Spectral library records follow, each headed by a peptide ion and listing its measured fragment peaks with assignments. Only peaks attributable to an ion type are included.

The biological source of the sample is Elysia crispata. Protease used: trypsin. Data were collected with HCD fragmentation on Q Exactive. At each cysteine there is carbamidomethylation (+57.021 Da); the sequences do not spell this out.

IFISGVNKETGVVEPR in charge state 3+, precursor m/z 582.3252
175.119 14 y1
201.123 8 internal-IS
226.119 12 internal-SGV-H2O
233.165 100 a2
240.135 6 internal-KE-H2O
243.145 7 b2-H2O
244.129 9 internal-SGV
255.145 7 y2-NH3
258.144 4 internal-KE
261.159 49 b2
272.171 49 y2
358.172 4 internal-SGVN
401.215 5 y3
486.267 4 b9-NH3(2+)
500.281 12 y4
599.354 5 y5
656.372 15 y6
686.371 4 y13(2+)
686.873 5 y13(2+) isotope
757.419 27 y7
868.458 4 y8-H2O
886.464 36 y8
1014.555 10 y9
1128.606 16 y10
ID confidence: 99%

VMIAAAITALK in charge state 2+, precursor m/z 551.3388
84.081 18 immonium K-NH3
86.097 100 immonium L/I
104.053 5 immonium M
129.102 31 y1-H2O
130.086 4 y1-NH3
147.112 8 y1
203.121 31 a2
214.118 4 internal-AAA
231.116 19 b2
242.188 3 y2-H2O
260.198 6 y2
327.203 3 internal-IAAA
344.202 3 b3
432.282 6 y4
545.363 3 y5
616.402 4 y6
687.438 8 y7
758.471 9 y8
871.555 5 y9
ID confidence: 99%

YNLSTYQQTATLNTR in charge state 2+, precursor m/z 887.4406
136.076 64 immonium Y
175.119 19 y1
200.140 8 internal-NL-CO
228.135 16 internal-NL
261.089 11 b2-NH3
276.166 10 y2
278.113 100 b2
292.129 12 internal-YQ
390.210 17 y3
391.202 22 b3
503.295 15 y4
604.343 26 y5
675.384 19 y6
776.429 37 y7
904.486 50 y8
1032.542 50 y9
1195.614 50 y10
1296.652 21 y11
1383.681 44 y12
ID confidence: 99%

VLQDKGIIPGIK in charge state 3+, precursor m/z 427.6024
101.071 17 immonium Q
101.108 7 immonium K
129.102 100 y1-H2O
130.086 34 y1-NH3
147.113 62 y1
185.165 88 a2
213.160 17 b2
260.197 19 y2
268.166 13 internal-IPG
317.218 13 y3
414.271 81 y4
526.317 8 y10-NH3(2+)
527.358 7 y5
641.354 7 b6
697.459 15 y7
825.551 8 y8
940.576 7 y9
ID confidence: 99%